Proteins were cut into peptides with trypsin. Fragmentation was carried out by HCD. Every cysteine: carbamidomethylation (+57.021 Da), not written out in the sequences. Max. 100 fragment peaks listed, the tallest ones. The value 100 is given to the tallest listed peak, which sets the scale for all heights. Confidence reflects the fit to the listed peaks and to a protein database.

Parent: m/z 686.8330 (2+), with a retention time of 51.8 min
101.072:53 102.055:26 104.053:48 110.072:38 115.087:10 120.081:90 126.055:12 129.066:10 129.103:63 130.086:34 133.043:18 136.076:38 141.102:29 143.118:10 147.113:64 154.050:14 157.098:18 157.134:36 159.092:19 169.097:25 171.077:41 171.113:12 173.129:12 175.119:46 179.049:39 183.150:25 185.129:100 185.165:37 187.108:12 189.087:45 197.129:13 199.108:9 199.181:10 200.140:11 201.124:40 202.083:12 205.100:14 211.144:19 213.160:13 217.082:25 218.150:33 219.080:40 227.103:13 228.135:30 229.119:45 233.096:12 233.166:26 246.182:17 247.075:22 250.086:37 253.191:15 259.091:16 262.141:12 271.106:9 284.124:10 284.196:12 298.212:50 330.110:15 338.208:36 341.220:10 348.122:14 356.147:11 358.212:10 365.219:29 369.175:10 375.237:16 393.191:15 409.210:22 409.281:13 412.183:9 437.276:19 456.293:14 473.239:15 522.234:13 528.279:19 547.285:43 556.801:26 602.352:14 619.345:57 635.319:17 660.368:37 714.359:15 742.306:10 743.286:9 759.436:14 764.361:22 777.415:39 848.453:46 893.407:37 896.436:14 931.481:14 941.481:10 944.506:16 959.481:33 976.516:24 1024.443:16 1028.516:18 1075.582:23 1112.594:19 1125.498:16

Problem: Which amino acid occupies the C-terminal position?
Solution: K = lysine.

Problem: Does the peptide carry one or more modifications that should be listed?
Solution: None to report.

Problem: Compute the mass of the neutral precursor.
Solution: M = (m/z − 1.00728) × 2 = 1371.651 Da.

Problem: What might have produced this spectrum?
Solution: SEQSNLWYFAK
Estimated probability: 0.99

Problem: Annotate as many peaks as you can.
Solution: 101.072 imm(Q), 102.055 imm(E), 120.081 imm(F), 129.103 y1-H2O, 130.086 y1-NH3, 136.076 imm(Y), 147.113 y1, 159.092 imm(W), 189.087 a2, 200.140 y2-H2O, 201.124 y2-NH3, 217.082 b2, 218.150 y2, 365.219 y3, 528.279 y4, 714.359 y5, 941.481 y7, 1028.516 y8
Probable second peptide in the scan: IFPADQVVGEAVK (2+, m/z 686.88): 246.182 y2, 358.212 b3, 602.352 y6, 944.506 y9, 1112.594 y11